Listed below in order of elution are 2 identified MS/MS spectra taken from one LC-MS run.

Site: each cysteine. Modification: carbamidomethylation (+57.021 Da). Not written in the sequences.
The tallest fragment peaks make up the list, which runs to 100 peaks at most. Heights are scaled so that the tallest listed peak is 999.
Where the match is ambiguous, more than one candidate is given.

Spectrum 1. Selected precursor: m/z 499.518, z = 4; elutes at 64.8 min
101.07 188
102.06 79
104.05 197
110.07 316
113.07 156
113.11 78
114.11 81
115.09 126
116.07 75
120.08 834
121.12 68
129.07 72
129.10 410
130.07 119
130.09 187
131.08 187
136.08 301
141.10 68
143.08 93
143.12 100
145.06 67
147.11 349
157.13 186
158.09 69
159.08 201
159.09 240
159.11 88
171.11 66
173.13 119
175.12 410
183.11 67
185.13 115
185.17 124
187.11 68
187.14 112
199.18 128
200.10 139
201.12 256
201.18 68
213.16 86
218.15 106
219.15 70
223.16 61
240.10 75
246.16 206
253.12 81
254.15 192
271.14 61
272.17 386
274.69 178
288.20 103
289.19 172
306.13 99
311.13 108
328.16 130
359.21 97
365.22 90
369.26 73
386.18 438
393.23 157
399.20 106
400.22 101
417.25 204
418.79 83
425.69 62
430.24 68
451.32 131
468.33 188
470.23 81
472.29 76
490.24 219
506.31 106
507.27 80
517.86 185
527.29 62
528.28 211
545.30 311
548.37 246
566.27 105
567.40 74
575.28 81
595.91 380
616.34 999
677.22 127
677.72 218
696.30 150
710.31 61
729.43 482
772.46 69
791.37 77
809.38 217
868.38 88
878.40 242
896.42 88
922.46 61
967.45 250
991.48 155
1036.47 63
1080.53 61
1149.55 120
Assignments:
  147.11 y1 +K
  218.15 y2 +A
  289.19 y3 +A
  417.25 y4 +Q
  545.30 y5 +Q
  616.34 y6 +A
  729.43 y7 +L
  365.22 y7++
  159.08 b2 +GT
  868.38 b9
  967.45 b10 +V
  1080.53 b11 +I
  129.10 y1-H2O
  130.09 y1-NH3
  201.12 y2-NH3
  400.22 y4-NH3
  528.28 y5-NH3
  254.15 b3-H2O
  425.69 b9-H2O++
  1149.55 b12-H2O
  575.28 b12-H2O++
  131.08 a2
  271.14 int(QAA)
  328.16 int(AQQ)
  399.20 int(AQQA)
  101.07 Q immonium
  102.06 E immonium
  110.07 H immonium
Interpretation: GTLSDEHAGVISVLAQQAAK, very high
Monoisotopic mass: 1994.0433 Da
From protein: Ragulator complex protein LAMTOR5 (LAMTOR5, O43504)
Protein positions: 35-54
Species: Homo sapiens

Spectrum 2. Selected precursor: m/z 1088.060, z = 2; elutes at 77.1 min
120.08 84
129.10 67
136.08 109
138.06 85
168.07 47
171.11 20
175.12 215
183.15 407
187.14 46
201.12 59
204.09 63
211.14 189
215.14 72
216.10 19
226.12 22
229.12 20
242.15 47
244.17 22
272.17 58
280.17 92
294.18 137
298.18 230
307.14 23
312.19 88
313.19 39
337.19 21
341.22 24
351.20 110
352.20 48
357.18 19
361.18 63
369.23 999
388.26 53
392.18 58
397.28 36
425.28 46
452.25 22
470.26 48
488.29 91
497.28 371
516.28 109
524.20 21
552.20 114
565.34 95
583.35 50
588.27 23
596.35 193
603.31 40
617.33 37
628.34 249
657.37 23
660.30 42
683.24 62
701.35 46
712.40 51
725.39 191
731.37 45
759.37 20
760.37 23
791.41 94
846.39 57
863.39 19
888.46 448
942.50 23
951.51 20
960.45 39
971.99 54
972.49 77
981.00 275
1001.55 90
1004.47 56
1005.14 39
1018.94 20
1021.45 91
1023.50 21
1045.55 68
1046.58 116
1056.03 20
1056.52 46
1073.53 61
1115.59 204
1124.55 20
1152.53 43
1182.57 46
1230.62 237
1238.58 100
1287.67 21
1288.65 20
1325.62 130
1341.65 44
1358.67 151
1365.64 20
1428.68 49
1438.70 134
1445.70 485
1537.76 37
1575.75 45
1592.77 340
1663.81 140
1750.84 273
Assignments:
  175.12 y1 +R
  272.17 y2 +P
  369.23 y3 +P
  497.28 y4 +Q
  596.35 y5 +V
  725.39 y6 +E
  888.46 y7 +Y
  1001.55 y8 +I
  1115.59 y9 +N
  1230.62 y10 +D
  1358.67 y11 +Q
  1445.70 y12 +S
  1592.77 y13 +F
  1663.81 y14 +A
  1750.84 y15 +S
  981.00 y17++ +PI
  215.14 b2 +LT
  312.19 b3 +P
  425.28 b4 +I
  583.35 b6 +SA
  1287.67 b12
  352.20 y3-NH3
  1341.65 y11-NH3
  1428.68 y12-NH3
  1575.75 y13-NH3
  971.99 y17-H2O++
  294.18 b3-H2O
  565.34 b6-H2O
  712.40 b7-H2O
  187.14 a2
  397.28 a4
  183.15 int(PI-CO)
  201.12 int(IS)
  211.14 int(PI)
  216.10 int(SQ)
  226.12 int(QP)
  229.12 int(EV)
  280.17 int(PIS-H2O)
  298.18 int(PIS)
  357.18 int(EVQ)
  392.18 int(YEV)
  516.28 int(PISAF)
  603.31 int(PISAFS)
  120.08 F immonium
  136.08 Y immonium
  972.49 y17-H2O++ M+1
Interpretation: LTPISAFSQDNIYEVQPPR, very high
Monoisotopic mass: 2174.1008 Da
From protein: Polyphosphoinositide phosphatase (FIG4, Q92562)
Protein positions: 849-867
Species: Homo sapiens

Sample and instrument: Sampled organism(s): Homo sapiens. Proteins were cut into peptides with trypsin. Fragmentation | HCD.